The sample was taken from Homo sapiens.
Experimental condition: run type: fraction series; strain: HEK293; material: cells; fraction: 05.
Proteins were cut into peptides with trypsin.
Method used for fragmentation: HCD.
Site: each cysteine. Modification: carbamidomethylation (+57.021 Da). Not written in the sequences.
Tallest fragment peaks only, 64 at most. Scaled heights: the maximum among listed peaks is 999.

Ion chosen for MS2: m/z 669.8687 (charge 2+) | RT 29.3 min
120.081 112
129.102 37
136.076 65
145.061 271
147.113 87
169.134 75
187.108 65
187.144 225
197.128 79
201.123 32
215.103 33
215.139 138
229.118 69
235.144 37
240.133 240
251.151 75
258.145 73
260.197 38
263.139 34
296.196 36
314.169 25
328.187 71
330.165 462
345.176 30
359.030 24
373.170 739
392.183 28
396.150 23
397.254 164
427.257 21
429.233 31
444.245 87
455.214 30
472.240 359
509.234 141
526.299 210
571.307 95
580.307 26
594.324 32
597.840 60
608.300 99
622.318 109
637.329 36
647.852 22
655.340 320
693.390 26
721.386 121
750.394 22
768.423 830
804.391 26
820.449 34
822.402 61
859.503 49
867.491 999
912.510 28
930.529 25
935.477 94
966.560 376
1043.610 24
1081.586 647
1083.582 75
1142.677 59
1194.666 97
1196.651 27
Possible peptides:
1. (+43.01)-TLDVVLEEHLK (0.99)
Formula: C59H99N15O20
Bond coverage: 10 of 10
Species: Homo sapiens
Precursor neutral mass: 1337.723 Da
Fragment assignments:
147.113 y1 +K
260.197 y2 +L
397.254 y3 +H
526.299 y4 +E
655.340 y5 +E
768.423 y6 +L
867.491 y7 +V
966.560 y8 +V
1081.586 y9 +D
1194.666 y10 +L
597.840 y10 2+
145.061 b1 +(+43.01)-T
258.145 b2 +L
373.170 b3 +D
472.240 b4 +V
571.307 b5 +V
129.102 y1-H2O
637.329 y5-H2O
240.133 b2-H2O
345.176 a3
444.245 a4
187.108 internal DV-CO
201.123 internal LD-CO
215.103 internal DV
229.118 internal LD
251.151 internal HL
314.169 internal DVV
328.187 internal LDV
396.150 internal EEH
427.257 internal LDVV
509.234 internal LEEH